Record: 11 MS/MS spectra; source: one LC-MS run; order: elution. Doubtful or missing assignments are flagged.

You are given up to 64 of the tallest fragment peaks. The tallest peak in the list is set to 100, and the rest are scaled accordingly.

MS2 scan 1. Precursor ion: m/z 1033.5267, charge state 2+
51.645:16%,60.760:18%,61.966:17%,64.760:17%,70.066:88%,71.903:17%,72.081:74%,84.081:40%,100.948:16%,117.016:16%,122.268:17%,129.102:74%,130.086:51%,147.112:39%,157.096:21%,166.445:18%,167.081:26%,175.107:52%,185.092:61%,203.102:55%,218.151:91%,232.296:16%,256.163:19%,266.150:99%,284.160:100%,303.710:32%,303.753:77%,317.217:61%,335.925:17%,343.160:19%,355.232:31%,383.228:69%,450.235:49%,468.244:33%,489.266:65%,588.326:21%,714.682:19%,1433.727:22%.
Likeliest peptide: TTPSVVSFKN[Deamidated]GETQVGDVAK with an M+1 precursor - leaning; TTPSVVSFKNGETQ[Deamidated]VGDVAK with an M+1 precursor - doubtful
Annotation for the leading candidate:
70.066,imm P
72.081,imm V
84.081,imm K-NH3
129.102,y1-H2O+
130.086,y1-NH3+
147.112,y1+
157.096,int(VG)
175.107,a2+
185.092,b2-H2O+
203.102,b2+
218.151,y2+
266.150,int(PSV-H2O)
284.160,int(PSV)
317.217,y3+
343.160,int(GDVA)
383.228,int(PSVV)
468.244,b5-H2O+
489.266,y5+

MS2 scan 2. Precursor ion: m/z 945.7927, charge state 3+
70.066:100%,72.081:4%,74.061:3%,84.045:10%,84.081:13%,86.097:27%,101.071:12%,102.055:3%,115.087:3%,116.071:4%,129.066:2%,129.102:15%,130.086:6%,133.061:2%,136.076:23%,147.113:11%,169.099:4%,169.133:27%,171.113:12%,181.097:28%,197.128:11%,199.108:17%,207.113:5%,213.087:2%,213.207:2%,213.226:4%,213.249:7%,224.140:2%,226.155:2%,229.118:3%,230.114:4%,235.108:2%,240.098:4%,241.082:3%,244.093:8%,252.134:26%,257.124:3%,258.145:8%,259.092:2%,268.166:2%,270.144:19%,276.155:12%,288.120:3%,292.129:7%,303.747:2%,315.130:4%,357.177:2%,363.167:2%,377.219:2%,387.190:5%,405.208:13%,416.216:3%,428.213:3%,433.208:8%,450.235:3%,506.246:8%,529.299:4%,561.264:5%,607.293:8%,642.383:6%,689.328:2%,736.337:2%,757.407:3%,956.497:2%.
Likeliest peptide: KTADLLDQAPVPTAYQQEEETTEEK with an M+1 precursor - fairly confident
Intensity explained: 90%
Cleavages seen: 10 of 24
Order taken from the database: K1-D4, Q8-A9, P10-E19, T22-E23
Annotation:
70.066,imm P
72.081,imm V
74.061,y1++
84.045,imm E-H2O
84.081,imm K-NH3
86.097,imm L/I
101.071,imm Q
102.055,imm E
129.102,y1-H2O+
130.086,y1-NH3+
136.076,imm Y
147.113,y1+
169.099,int(AP)
169.133,int(PV-CO)
171.113,int(PT-CO)
181.097,int(PT-H2O)
197.128,int(PV)
199.108,int(PT)
207.113,int(AY-CO)
229.118,int(DL)
235.108,int(AY)
241.082,int(EE-H2O)
244.093,int(DQ)
252.134,int(PTA-H2O)
257.124,int(QQ)
258.145,y2-H2O+
259.092,int(EE)
268.166,int(APV)
270.144,int(PTA)
276.155,y2+
288.120,int(TAD)
292.129,int(YQ)
315.130,int(DQA)
357.177,int(LDQ)
363.167,int(AYQ)
387.190,y3-H2O+
416.216,b4+
428.213,int(LDQA)
433.208,int(PTAY)
506.246,y4+
529.299,b5+
561.264,int(PTAYQ)
607.293,y5+
642.383,b6+
689.328,int(PTAYQQ)
736.337,y6+
757.407,b7+
956.497,b9+

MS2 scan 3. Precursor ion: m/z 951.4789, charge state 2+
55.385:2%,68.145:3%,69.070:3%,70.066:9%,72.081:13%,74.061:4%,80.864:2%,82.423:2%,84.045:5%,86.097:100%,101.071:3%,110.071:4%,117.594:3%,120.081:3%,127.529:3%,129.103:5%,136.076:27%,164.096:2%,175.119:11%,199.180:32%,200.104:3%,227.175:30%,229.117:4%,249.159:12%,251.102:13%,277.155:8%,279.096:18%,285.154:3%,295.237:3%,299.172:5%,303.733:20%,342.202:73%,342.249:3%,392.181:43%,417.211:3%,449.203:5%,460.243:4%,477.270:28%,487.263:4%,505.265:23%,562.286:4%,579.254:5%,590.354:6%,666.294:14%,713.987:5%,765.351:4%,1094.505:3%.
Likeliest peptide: ILDYIGGAVYAVSGSMER with an M+1 precursor - leaning
Annotation:
72.081,imm V
84.045,imm E-H2O
86.097,imm L/I
136.076,imm Y
175.119,y1+
199.180,a2+
227.175,b2+
229.117,int(LD)
249.159,int(YI-CO)
251.102,int(DY-CO)
277.155,int(YI)
279.096,int(DY)
285.154,int(GGAV)
299.172,int(IGGA)
342.202,b3+
392.181,int(LDY)
449.203,int(DYIG)
477.270,a4+
505.265,b4+
579.254,y5+
765.351,y7+

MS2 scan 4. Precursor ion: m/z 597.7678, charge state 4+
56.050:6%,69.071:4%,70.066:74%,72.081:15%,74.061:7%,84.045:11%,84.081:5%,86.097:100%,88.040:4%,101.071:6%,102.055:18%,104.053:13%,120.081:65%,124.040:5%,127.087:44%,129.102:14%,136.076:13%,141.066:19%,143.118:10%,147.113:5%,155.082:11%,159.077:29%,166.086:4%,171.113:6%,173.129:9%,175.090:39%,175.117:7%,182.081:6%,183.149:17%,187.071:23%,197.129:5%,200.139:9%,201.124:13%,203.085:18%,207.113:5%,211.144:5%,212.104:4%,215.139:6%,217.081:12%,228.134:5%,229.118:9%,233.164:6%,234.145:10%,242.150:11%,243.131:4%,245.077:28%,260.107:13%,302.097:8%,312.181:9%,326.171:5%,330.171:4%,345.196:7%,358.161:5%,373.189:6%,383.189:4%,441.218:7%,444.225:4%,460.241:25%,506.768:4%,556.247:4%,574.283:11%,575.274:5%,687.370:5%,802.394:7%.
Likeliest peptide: GEDEIFSLEEFKEMFDEHR with an M+1 precursor - doubtful
Annotation:
84.045,imm E-H2O
84.081,imm K-NH3
86.097,imm L/I
88.040,imm D
102.055,imm E
104.053,imm M
120.081,imm F
159.077,a2+
175.117,y1+
187.071,b2+
302.097,b3+
312.181,y2+
358.161,int(DEI)
441.218,y3+
556.247,y4+

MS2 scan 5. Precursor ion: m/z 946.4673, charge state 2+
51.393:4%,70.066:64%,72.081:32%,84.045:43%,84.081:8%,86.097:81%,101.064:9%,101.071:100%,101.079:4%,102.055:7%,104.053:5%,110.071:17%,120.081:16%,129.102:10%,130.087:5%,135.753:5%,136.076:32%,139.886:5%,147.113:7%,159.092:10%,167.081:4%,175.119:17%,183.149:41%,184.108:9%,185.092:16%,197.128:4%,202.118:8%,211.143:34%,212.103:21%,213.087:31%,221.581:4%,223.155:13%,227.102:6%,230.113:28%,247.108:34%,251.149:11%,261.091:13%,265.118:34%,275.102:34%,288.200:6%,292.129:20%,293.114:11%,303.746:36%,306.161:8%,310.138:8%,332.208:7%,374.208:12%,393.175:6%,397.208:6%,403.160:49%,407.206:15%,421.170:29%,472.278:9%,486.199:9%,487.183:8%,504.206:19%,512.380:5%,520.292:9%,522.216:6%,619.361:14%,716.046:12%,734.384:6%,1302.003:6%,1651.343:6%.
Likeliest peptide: EYQTPLYVYDVLTMR with an M+1 precursor - confident
Intensity explained: 68%
Cleavages seen: 9 of 14
Order taken from the database: E1-Y2, P5-Y9
Annotation:
70.066,imm P
72.081,imm V
84.045,imm E-H2O
86.097,imm L/I
101.071,imm Q
102.055,a1+
104.053,imm M
136.076,imm Y
175.119,y1+
183.149,int(PL-CO)
202.118,int(QT-CO)
211.143,int(PL)
212.103,int(QT-H2O)
230.113,int(QT)
265.118,a2+
275.102,b2-H2O+
292.129,int(YQ)
293.114,b2+
306.161,y2+
374.208,int(PLY)
393.175,a3+
403.160,b3-H2O+
407.206,y3+
421.170,b3+
504.206,b4-H2O+
520.292,y4+
522.216,b4+
619.361,y5+
734.384,y6+

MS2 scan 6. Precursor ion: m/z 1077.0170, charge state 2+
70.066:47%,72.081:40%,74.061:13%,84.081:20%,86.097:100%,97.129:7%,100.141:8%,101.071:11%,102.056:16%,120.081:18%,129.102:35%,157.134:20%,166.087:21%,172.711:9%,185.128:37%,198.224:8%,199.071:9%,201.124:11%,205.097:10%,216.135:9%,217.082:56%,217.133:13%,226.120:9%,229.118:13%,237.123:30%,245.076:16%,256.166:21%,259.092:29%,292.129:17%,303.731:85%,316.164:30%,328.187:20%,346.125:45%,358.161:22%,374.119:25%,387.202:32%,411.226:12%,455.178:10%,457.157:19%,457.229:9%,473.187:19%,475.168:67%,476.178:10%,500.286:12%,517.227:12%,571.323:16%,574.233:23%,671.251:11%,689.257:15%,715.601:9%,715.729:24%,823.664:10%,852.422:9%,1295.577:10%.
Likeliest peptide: TDEEVDLVADDSKPFAALAF - fairly confident
Error: -0.8 ppm
Intensity explained: 74%
Cleavages seen: 7 of 19
Order taken from the database: T1-D2, L7-L18
Annotation:
70.066,imm P
72.081,imm V
74.061,a1+
84.081,imm K-NH3
86.097,imm L/I
102.056,imm E
120.081,imm F
157.134,int(AL-CO)
166.087,y1+
185.128,int(AL)
199.071,b2-H2O+
201.124,int(EV-CO)
216.135,int(SK)
217.082,b2+
229.118,int(EV)
237.123,y2+
245.076,int(DE)
256.166,int(AAL)
259.092,int(EE)
316.164,int(PFA)
328.187,int(VDL)
346.125,b3+
358.161,int(EEV)
374.119,int(DEE)
387.202,int(PFAA)
457.157,b4-H2O+
457.229,int(EVDL)
473.187,int(DEEV)
475.168,b4+
500.286,int(PFAAL)
571.323,int(PFAALA)
574.233,b5+
671.251,b6-H2O+
689.257,b6+

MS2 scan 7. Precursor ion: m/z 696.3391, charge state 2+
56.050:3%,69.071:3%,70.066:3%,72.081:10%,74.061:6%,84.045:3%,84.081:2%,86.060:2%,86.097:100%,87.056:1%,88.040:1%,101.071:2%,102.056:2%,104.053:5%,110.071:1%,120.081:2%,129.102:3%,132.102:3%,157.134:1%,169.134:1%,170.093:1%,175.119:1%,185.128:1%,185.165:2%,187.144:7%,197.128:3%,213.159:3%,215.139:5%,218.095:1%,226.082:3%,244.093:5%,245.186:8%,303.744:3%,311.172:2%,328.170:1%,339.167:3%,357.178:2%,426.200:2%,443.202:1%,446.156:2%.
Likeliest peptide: ENLSNEDMLTIL - tentative
Annotation:
74.061,imm T
84.045,imm E-H2O
86.097,imm L/I
87.056,imm N
88.040,imm D
102.056,a1+
104.053,imm M
132.102,y1+
187.144,int(LT-CO)
197.128,int(LT-H2O)
215.139,int(LT)
226.082,b2-H2O+
244.093,b2+
245.186,y2+
339.167,b3-H2O+
357.178,b3+
426.200,b4-H2O+

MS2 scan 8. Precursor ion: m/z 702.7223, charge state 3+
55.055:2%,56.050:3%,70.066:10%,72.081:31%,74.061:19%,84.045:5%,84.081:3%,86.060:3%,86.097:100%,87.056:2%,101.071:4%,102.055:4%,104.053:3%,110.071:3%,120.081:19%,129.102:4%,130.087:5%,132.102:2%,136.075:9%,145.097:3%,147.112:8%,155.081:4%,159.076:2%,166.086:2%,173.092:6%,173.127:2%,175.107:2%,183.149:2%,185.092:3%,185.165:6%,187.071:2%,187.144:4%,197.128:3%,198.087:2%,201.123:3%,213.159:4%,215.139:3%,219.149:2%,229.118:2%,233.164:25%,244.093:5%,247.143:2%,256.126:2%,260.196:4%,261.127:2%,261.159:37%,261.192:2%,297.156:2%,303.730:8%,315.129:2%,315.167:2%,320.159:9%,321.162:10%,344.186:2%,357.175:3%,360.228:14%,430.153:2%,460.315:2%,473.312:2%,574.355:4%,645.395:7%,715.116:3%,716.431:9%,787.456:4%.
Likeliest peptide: IFVIDQADTLTTAAANSLLK with an M+1 precursor - confident
Intensity explained: 80%
Cleavages seen: 10 of 19
Order taken from the database: I1-F2, D5-A13
Annotation:
72.081,imm V
74.061,y1++
84.045,imm Q-NH3
84.081,imm K-NH3
86.097,imm L/I
87.056,imm N
101.071,imm Q
120.081,imm F
129.102,y1-H2O+
130.087,y1-NH3+
145.097,int(TA-CO)
147.112,y1+
155.081,int(TA-H2O)
159.076,int(AD-CO)
173.092,int(TA)
173.127,int(SL-CO)
185.165,int(VI-CO)
187.071,int(AD)
187.144,y3++
197.128,int(TL-H2O)
201.123,int(SL)
213.159,int(VI)
215.139,int(TL)
219.149,int(FV-CO)
229.118,int(ID)
233.164,a2+
244.093,int(DQ)
247.143,int(FV)
260.196,y2+
261.159,b2+
297.156,int(NSL-H2O)
315.129,int(DQA)
315.167,int(NSL)
357.175,int(IDQ)
360.228,b3+
430.153,int(DQAD)
460.315,y4+
473.312,b4+
574.355,y5+
645.395,y6+
716.431,y7+

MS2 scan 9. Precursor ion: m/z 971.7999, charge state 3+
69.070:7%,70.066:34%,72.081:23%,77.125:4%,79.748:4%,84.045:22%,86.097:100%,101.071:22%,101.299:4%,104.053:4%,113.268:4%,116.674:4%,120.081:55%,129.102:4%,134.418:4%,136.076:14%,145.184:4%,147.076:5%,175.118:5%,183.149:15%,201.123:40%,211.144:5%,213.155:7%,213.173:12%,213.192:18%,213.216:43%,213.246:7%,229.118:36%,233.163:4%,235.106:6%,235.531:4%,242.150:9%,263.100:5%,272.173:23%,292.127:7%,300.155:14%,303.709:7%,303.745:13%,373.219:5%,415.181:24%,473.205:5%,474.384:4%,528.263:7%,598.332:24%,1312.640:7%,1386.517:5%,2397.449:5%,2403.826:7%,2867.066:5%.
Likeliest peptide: DLADLDSAYQVDFIQPIDM[Oxidation]FPQTPR with an M+2 precursor - fairly confident
Intensity explained: 72%
Cleavages seen: 8 of 24
Order taken from the database: D1-L2, D6-F20, P21-Q22
Annotation:
70.066,imm P
72.081,imm V
84.045,imm Q-NH3
86.097,imm L/I
101.071,imm Q
104.053,imm M
120.081,imm F
136.076,imm Y
175.118,y1+
183.149,int(PI-CO)
201.123,a2+
211.144,int(PI)
229.118,b2+
235.106,int(AY)
242.150,int(IQ)
263.100,int(DF)
272.173,y2+
292.127,int(YQ)
300.155,b3+
373.219,y3+
415.181,b4+
473.205,int(PIDM[Oxidation])
528.263,b5+
598.332,y5+

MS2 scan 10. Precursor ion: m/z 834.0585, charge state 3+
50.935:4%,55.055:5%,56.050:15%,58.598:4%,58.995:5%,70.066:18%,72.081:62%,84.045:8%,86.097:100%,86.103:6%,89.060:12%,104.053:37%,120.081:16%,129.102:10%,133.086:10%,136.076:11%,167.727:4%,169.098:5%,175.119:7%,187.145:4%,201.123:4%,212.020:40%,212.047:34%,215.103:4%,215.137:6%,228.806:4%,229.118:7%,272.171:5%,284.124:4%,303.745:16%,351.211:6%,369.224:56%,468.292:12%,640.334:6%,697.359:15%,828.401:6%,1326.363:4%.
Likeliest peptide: VDPADAEEADAVIDM[Oxidation]LMGGDVPPR with an M+1 precursor - fairly confident
Intensity explained: 63%
Cleavages seen: 8 of 23
Order taken from the database: V1-D2, P3-L16, G19-D20
Annotation:
70.066,imm P
72.081,imm V
84.045,imm E-H2O
86.097,imm L/I
104.053,imm M
169.098,int(PA)
175.119,y1+
201.123,int(ID-CO)
215.103,b2+
229.118,int(ID)
272.171,y2+
284.124,int(DPA)
351.211,y3-H2O+
369.224,y3+
468.292,y4+
640.334,y6+
697.359,y7+
828.401,y8+

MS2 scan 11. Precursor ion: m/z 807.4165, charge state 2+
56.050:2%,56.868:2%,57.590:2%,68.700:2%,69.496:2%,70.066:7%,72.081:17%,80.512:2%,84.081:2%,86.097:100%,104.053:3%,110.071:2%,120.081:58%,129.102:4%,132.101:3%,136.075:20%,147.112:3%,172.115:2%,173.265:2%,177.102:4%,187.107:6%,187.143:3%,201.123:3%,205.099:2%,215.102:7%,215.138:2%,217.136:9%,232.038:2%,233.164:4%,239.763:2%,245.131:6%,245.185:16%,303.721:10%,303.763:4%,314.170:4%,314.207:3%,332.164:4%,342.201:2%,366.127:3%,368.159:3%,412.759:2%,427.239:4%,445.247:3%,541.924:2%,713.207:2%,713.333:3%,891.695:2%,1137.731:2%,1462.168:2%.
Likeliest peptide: MISLLGDNSAYGFLL - leaning
Annotation:
86.097,imm L/I
104.053,imm M
120.081,imm F
132.101,y1+
136.075,imm Y
201.123,int(IS)
217.136,a2+
245.131,b2+
245.185,y2+
314.207,int(ISL)
332.164,b3+
368.159,int(YGF)
427.239,b4-H2O+
445.247,b4+

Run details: The sample was prepared from Fructobacillus tropaeoli. The study examines how the lactic acid bacterium Fructobacillus tropaeoli CRL 2034 makes selenoproteins. Cells were grown with 0 or 5 ppm selenium, and their cell-free extracts were separated by size-exclusion chromatography with selenium detection by ICP-MS. The main selenium peak was then digested and analysed by shotgun proteomics. Sample details: strain: CRL 2034; material: cell-free extract; medium: MRSf; time: 24 h growth; extract: size-exclusion chromatography selenium peak fraction, trypsin digest. Cleaved with trypsin. Acquisition: HCD on Q Exactive HF.